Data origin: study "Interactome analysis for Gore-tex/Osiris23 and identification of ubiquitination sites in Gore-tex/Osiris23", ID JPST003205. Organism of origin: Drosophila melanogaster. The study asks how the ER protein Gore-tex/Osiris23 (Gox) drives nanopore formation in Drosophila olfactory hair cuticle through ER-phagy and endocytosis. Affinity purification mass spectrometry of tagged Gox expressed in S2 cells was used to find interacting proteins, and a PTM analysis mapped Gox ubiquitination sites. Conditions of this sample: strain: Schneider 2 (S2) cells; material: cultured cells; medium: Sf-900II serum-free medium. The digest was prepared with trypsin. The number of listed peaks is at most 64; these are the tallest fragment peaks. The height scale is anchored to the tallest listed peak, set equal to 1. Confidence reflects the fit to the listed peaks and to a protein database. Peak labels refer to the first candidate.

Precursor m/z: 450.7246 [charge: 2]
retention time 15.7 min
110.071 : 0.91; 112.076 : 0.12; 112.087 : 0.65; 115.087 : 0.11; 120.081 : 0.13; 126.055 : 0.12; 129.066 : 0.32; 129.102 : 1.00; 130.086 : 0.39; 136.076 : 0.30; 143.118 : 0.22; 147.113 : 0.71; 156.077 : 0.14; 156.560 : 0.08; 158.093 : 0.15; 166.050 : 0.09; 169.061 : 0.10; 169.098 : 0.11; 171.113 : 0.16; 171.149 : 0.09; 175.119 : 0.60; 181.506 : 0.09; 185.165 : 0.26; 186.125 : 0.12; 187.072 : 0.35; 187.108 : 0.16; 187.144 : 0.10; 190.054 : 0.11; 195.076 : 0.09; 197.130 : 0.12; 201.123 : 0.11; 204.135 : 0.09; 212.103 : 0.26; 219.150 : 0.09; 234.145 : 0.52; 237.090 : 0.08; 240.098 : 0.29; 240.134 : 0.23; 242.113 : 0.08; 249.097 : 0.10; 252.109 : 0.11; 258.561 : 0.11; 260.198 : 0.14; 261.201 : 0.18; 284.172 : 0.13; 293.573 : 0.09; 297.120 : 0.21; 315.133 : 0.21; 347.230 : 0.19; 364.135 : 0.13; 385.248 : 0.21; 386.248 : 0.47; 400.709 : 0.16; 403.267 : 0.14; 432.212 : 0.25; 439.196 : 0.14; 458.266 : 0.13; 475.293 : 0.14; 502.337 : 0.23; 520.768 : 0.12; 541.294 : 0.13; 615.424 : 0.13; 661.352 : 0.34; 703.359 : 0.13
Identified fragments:
129.10 y1-H2O
130.09 y1-NH3
147.11 y1
212.10 a2
234.15 y2
240.10 b2
297.12 b3
315.13 int(QGE)
347.23 y3
458.27 y4-NH3
475.29 y4
661.35 y6
Likeliest peptide: (-17.03)-QQGEQLSK [99%]
Molecular formula: C37H61N11O15 | Theoretical neutral mass: 899.4349 Da | Precursor error: -0.2 ppm | Explained intensity: 31% | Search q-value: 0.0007 | Taxon: Drosophila melanogaster